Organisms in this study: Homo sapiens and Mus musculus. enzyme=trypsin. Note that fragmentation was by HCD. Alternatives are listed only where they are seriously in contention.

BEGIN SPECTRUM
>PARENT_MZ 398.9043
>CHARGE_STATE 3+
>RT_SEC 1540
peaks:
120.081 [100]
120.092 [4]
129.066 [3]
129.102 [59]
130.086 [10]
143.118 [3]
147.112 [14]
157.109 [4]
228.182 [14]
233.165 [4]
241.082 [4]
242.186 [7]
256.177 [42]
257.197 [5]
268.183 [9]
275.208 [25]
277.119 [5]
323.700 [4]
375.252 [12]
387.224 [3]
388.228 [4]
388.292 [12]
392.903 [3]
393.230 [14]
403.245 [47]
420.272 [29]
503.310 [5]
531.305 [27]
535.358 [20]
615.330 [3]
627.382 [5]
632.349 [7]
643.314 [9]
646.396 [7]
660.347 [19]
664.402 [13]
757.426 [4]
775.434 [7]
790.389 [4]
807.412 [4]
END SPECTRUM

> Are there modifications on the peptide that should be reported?
No modification to report.

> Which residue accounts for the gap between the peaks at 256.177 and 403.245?
The step is 147.068; phenylalanine (F) has residue mass 147.068 and matches it.

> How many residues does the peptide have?
It has 9 residues.

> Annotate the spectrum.
147.112 y1 +K, 275.208 y2 +K, 388.292 y3 +I, 535.358 y4 +F, 268.183 y4++, 664.402 y5 +E, 256.177 b2 +RV, 403.245 b3 +F, 531.305 b4 +Q, 660.347 b5 +E, 807.412 b6 +F, 129.102 y1-H2O, 130.086 y1-NH3, 257.197 y2-H2O, 646.396 y5-H2O, 323.700 y5-H2O++, 775.434 y6-NH3, 120.081 b2-NH3++, 643.314 b5-NH3, 790.389 b6-NH3, 228.182 a2, 375.252 a3, 503.310 a4, 632.349 a5, 392.903 precursor-H2O+++, 393.230 precursor-NH3+++, 242.186 int IK, 277.119 int EF

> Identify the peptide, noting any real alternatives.
RVFQEFIKK 99%